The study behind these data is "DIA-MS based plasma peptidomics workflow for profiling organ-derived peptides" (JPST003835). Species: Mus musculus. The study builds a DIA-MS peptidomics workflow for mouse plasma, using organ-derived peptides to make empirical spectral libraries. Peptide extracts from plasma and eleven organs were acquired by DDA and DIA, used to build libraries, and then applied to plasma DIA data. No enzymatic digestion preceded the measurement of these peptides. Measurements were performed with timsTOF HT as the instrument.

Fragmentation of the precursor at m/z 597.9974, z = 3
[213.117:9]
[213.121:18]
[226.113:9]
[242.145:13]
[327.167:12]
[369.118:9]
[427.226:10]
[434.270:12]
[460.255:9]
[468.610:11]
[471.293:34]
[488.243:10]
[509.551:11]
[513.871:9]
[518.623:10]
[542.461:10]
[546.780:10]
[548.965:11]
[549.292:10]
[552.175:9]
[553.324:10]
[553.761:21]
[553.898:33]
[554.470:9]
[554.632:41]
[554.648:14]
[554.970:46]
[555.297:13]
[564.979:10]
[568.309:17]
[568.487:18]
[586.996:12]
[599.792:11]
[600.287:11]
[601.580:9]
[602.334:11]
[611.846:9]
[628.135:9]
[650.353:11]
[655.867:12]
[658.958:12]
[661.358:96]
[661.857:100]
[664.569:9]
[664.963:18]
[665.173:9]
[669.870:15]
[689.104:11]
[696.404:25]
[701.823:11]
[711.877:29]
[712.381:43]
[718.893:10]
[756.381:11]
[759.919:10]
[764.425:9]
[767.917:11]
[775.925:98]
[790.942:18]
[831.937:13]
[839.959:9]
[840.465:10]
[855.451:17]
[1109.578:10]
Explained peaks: 213.12 y2 | 756.38 y6 | 855.45 y7 | 661.36 y11^2 | 711.88 y12^2 | 775.93 y13^2 | 839.96 y14^2 | 242.15 b2 | 471.29 b4 | 696.40 b6 | 327.17 TPQ internal | 661.86 y11^2 13C | 712.38 y12^2 13C | 840.47 y14^2 13C
Ranking:
- IQKTPQIQVYSRHPP, almost certain, 99%
Elemental formula: C81H130N24O22
Calculated mass: 1790.9792 Da
Intensity explained: 44%
Source protein: Beta-2-microglobulin (B2m, P01887)
Measured neutral mass: 1790.970 Da
Stretches of unproven order: P5-Q6, I7-Q8, Y10-H13